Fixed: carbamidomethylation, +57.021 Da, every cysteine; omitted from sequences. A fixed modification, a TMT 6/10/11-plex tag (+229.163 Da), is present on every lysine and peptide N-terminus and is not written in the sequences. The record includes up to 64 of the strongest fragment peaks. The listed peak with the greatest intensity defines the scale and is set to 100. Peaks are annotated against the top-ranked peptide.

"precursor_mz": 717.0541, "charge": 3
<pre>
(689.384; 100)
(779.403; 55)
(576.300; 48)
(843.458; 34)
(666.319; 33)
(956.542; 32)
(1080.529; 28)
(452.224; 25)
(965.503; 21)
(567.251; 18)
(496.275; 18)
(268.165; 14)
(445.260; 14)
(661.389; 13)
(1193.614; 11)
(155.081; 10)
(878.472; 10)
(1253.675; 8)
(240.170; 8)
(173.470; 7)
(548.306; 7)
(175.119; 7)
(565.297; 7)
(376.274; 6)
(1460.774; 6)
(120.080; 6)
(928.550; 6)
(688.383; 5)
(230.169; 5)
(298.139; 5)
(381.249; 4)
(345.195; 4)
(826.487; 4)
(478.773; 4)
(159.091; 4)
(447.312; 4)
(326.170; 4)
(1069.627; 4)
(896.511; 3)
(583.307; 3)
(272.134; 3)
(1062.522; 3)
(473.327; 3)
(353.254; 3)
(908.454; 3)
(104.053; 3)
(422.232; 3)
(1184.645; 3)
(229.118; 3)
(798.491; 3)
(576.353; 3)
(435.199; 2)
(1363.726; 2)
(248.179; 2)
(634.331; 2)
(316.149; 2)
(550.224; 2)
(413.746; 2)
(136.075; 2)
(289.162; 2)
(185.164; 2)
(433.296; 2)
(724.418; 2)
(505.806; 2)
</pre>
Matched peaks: y(1) +R = 175.119; y(2) +N = 289.162; y(3) +Y = 452.224; y(4) +D = 567.251; y(5) +V = 666.319; y(6) +L = 779.403; y(7) +V = 878.472; y(8) +S = 965.503; y(9) +D = 1080.529; y(10) +L = 1193.614; y(12) +GL = 1363.726; y(13) +P = 1460.774; b(2) +SQ = 445.260; b(3) +M = 576.300; b(4) +I = 689.384; b(6) +PG = 843.458; b(7) +L = 956.542; b(8) +L = 1069.627; b(9) +D = 1184.645; y(2)-NH3 = 272.134; y(3)-NH3 = 435.199; y(4)-NH3 = 550.224; y(9)-H2O = 1062.522; b(10)-H2O = 1253.675; a(3) = 548.306; a(4) = 661.389; a(7) = 928.550; int PG = 155.081; int LD = 229.118; int IPG = 268.165; int LDS-H2O = 298.139; int LDS = 316.149; int IPGL = 381.249; int PGLLD = 496.275; int PGLLDS = 583.307; immonium M = 104.053; immonium Y = 136.075; whole tag = 230.169
Suggested sequence: SQMIPGLLDSVLVDYNR
Assignment confidence: 99%
Modifications: only the fixed ones | Molecular formula: C92[13C]4H158N23[15N]O29S | Calculated mass: 2148.1452 Da | Precursor mass error: -2.2 ppm | Bonds covered: 15 of 16 | Protein: Exportin-1 C-terminal domain-containing protein (CTHT_0002400, G0RZB7) | Organism: Chaetomium thermophilum | Residues whose order the peaks leave open: S1-Q2

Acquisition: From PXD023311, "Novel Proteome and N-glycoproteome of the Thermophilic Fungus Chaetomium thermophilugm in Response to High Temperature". Taxon: Thermochaetoides thermophila. Conditions of this sample: strain: CGMCC 3.17990; material: mycelium; medium: CCM medium; time: 3 days growth; temperature: 30, 50 and 55 °C mixed in one TMT set; fraction: 15. Digestion: trypsin. How were the spectra acquired? On Q Exactive Plus, using HCD.